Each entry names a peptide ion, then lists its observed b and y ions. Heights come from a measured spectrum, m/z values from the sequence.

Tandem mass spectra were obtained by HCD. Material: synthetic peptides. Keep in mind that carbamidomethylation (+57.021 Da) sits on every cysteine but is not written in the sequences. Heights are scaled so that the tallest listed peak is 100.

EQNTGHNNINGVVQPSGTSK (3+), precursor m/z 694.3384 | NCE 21
234.145; 2 = y2
258.108; 7 = b2
288.653; 5 = y6++
352.682; 6 = y7++
372.151; 2 = b3
392.214; 2 = y4
402.217; 19 = y8++
448.186; 12 = b8++
451.751; 3 = y9++
479.246; 2 = y5
480.261; 3 = y10++
504.728; 16 = b9++
537.283; 9 = y11++
561.750; 17 = b10++
576.299; 84 = y6
590.260; 39 = b11++
593.825; 3 = y12++
639.795; 40 = b12++
689.329; 31 = b13++
704.357; 45 = y7
753.358; 12 = b14++
803.426; 100 = y8
804.908; 5 = y16++
855.432; 5 = y17++
895.365; 6 = b8
902.494; 8 = y9
912.453; 21 = y18++
959.516; 28 = y10
1008.449; 9 = b9
1073.559; 33 = y11
1122.492; 3 = b10
1179.514; 4 = b11
1278.582; 9 = b12
1377.651; 2 = b13

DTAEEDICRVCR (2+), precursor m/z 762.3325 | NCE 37
175.119; 33 = y1
217.082; 24 = b2
288.119; 11 = b3
335.150; 14 = y2
417.162; 7 = b4
432.221; 100 = y6++
434.218; 16 = y3
489.734; 21 = y7++
546.204; 4 = b5
554.255; 22 = y8++
590.319; 2 = y4
618.777; 5 = y9++
654.295; 11 = y10++
661.231; 4 = b6
704.819; 75 = y11++
750.350; 2 = y5
774.315; 1 = b7
863.434; 2 = y6
978.461; 1 = y7
1189.515; 2 = b10
1349.546; 2 = b11

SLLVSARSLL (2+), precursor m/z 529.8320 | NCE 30
132.102; 4 = y1
201.123; 67 = b2
314.207; 43 = b3
373.232; 1 = y7++
413.276; 4 = b4
429.774; 3 = y8++
488.319; 3 = y4
500.308; 2 = b5
559.356; 14 = y5
646.388; 100 = y6
727.446; 6 = b7
745.457; 80 = y7
814.478; 5 = b8
858.541; 55 = y8
927.562; 4 = b9

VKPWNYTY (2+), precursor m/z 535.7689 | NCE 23
182.081; 64 = y1
228.171; 53 = b2
283.129; 32 = y2
394.708; 6 = b6++
445.232; 15 = b7++
446.192; 4 = y3
486.235; 2 = y7++
511.303; 3 = b4
560.235; 3 = y4
625.346; 5 = b5
746.314; 1 = y5
788.409; 24 = b6
843.367; 100 = y6
889.457; 56 = b7
971.462; 9 = y7

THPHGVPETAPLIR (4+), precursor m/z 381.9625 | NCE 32
175.119; 25 = y1
239.114; 23 = b2
249.674; 44 = y4++
265.627; 4 = b5++
288.203; 22 = y2
315.161; 14 = b6++
336.167; 1 = b3
363.688; 10 = b7++
401.287; 40 = y3
428.209; 10 = b8++
473.226; 4 = b4
478.733; 3 = b9++
498.340; 100 = y4
530.247; 10 = b5
569.377; 3 = y5
629.315; 55 = b6
855.411; 7 = b8

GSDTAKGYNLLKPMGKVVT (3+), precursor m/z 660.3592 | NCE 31
120.066; 19 = y1
145.061; 9 = b2
219.134; 51 = y2
260.088; 7 = b3
361.135; 14 = b4
366.210; 23 = y7++
430.257; 16 = y8++
432.173; 19 = b5
446.297; 5 = y4
447.701; 12 = b9++
503.319; 7 = y5
504.243; 12 = b10++
560.267; 7 = b6
560.785; 2 = b11++
617.289; 7 = b7
634.359; 5 = y6
673.359; 9 = b13++
710.405; 9 = y13++
731.412; 100 = y7
738.879; 2 = b14++
767.390; 7 = b15++
774.453; 12 = y14++
780.352; 12 = b8
809.971; 7 = y15++
831.438; 60 = b16++
859.507; 23 = y8
860.495; 12 = y16++
880.972; 51 = b17++
894.395; 37 = b9
918.008; 2 = y17++
930.506; 5 = b18++
972.591; 5 = y9
1007.479; 37 = b10
1120.563; 40 = b11
1248.658; 12 = b12

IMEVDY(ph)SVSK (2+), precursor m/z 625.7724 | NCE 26
147.113; 9 = y1
234.145; 8 = y2
245.132; 54 = b2
333.213; 2 = y3
374.174; 29 = b3
389.655; 6 = y6++
420.245; 8 = y4
473.243; 2 = b4
503.710; 4 = y8++
569.230; 25 = y9++
663.275; 15 = y5
778.302; 56 = y6
877.370; 73 = y7
1006.413; 100 = y8
1137.453; 34 = y9

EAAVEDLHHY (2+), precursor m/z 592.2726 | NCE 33
182.081; 11 = y1
201.087; 50 = b2
272.124; 38 = b3
319.140; 71 = y2
371.193; 2 = b4
407.180; 3 = y6++
456.199; 34 = y3
456.714; 15 = y7++
492.233; 10 = y8++
569.283; 24 = y4
615.262; 4 = b6
684.310; 45 = y5
813.353; 100 = y6
912.421; 44 = y7
983.458; 34 = y8
1054.495; 4 = y9

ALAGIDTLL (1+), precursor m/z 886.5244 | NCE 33
185.128; 25 = b2
245.186; 7 = y2
256.166; 19 = b3
313.187; 100 = b4
426.271; 27 = b5
541.298; 10 = b6
642.346; 40 = b7
755.430; 6 = b8

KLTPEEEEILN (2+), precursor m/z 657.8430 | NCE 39
133.061; 100 = y1
242.186; 9 = b2
246.145; 31 = y2
343.234; 20 = b3
569.329; 5 = b5
698.372; 9 = b6
827.415; 17 = b7
956.457; 46 = b8
1069.541; 15 = b9
1182.625; 1 = b10

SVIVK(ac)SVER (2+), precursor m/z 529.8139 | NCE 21
175.119; 4 = y1
187.108; 30 = b2
300.192; 27 = b3
304.162; 5 = y2
330.687; 2 = y5++
380.222; 11 = y6++
399.260; 10 = b4
403.230; 3 = y3
436.764; 100 = y7++
486.298; 2 = y8++
490.262; 24 = y4
569.366; 7 = b5
656.398; 1 = b6
660.367; 36 = y5
759.436; 42 = y6
872.520; 41 = y7

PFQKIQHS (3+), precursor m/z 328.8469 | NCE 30
106.050; 51 = y1
242.629; 25 = y4++
243.109; 100 = y2
245.128; 35 = b2
306.677; 6 = y5++
371.167; 27 = y3
373.187; 32 = b3
444.240; 27 = y7++
484.251; 41 = y4
501.282; 7 = b4
612.346; 70 = y5
740.405; 6 = y6